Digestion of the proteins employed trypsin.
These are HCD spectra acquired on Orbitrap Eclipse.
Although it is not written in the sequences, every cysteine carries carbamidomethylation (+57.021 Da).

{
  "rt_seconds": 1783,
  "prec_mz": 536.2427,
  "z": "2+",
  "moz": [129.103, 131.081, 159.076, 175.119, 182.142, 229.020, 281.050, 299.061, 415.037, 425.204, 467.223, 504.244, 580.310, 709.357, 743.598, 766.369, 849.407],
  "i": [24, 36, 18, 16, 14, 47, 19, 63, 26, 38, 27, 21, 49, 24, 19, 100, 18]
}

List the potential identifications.
SAM[Oxidation]GELYER
Confidence in the match: 99%
Close rivals: none close

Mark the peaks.
766.369 [y6]; 580.310 [y4]; 131.081 [a2]; 467.223 [y3]; 709.357 [y5]; 504.244 [precursor-CH4SO++]; 849.407 [y7-CH4SO]; 159.076 [b2]; 175.119 [y1]